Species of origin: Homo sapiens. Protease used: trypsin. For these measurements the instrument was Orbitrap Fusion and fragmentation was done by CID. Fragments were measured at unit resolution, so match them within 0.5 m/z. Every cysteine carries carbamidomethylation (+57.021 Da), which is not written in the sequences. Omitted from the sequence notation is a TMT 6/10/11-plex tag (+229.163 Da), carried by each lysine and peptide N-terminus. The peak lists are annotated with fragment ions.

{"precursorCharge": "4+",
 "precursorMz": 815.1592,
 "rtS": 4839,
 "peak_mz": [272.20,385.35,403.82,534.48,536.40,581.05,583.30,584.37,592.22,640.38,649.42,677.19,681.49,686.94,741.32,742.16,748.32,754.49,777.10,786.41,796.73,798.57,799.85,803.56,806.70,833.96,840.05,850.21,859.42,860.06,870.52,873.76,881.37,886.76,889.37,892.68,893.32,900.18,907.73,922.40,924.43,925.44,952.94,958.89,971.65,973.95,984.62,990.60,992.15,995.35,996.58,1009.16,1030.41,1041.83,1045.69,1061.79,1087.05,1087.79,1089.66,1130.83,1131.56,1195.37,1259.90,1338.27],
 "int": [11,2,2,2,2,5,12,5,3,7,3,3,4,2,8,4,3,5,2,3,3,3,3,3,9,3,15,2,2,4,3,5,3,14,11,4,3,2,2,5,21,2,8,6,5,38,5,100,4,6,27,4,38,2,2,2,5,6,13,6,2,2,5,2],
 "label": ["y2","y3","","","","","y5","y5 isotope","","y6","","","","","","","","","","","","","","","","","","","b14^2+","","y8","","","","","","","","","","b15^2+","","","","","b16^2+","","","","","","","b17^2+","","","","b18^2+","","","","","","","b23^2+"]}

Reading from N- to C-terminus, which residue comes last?
It is arginine (R).

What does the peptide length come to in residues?
Residue count: 28.

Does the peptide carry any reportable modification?
Modifications to report: none.

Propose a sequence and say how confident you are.
EDANVFASAMMHALEVLNSQETGPTLPR
Confidence: very strong

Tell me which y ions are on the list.
y2, y3, y5, y6 and y8.